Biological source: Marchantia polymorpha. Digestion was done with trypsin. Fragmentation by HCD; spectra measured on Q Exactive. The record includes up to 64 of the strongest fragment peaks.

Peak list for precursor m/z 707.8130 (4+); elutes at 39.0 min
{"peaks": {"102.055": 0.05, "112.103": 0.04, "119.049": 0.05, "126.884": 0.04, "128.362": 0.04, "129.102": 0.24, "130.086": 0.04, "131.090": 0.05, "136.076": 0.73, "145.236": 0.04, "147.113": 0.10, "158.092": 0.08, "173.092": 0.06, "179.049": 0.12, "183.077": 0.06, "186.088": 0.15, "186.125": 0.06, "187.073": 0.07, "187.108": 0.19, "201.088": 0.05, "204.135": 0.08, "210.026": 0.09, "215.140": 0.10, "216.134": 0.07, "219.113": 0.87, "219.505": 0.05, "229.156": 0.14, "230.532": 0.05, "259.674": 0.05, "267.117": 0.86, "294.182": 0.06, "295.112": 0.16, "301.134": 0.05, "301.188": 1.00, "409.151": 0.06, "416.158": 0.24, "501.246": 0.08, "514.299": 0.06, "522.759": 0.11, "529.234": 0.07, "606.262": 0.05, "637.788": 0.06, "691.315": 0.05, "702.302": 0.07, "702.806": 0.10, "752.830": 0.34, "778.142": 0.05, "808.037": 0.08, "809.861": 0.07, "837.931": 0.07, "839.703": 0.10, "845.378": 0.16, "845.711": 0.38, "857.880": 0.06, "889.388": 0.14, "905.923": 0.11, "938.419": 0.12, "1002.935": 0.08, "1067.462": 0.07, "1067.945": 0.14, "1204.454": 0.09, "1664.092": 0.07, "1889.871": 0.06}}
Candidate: YMNASKEESGNLTEDDDRGSDNVPGK
P(correct): 99%
Other candidates: none
PTMs: none; Elemental formula: C113H178N34O49S; Calculated monoisotopic mass: 2827.2203 Da; Precursor mass error: +0.9 ppm; Share of listed intensity explained: 62%; Bonds covered: 14 of 25; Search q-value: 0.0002; Species: Marchantia polymorpha; Neutral mass: 2827.223 Da; Stretches of unproven order: Y1-M2, A4-K6, S9-N11, D17-D21, N22-V23
Explained peaks: [(102.055, "E immonium"), (129.102, "y1-H2O"), (130.086, "y1-NH3"), (136.076, "Y immonium"), (147.113, "y1"), (158.092, "internal NA-CO"), (186.088, "internal NA"), (186.125, "y2-H2O"), (187.108, "y2-NH3"), (204.135, "y2"), (215.140, "internal LT"), (216.134, "internal SK"), (267.117, "a2"), (295.112, "b2"), (301.188, "y3"), (409.151, "b3"), (514.299, "y5"), (522.759, "y10^2"), (606.262, "b11^2"), (637.788, "y12^2"), (702.302, "y13^2"), (702.806, "y13^2 M+1"), (752.830, "y14^2"), (845.378, "y24^3"), (845.711, "y24^3 M+1"), (857.880, "y16-NH3^2"), (938.419, "y18^2"), (1002.935, "y19^2"), (1067.462, "y20^2")]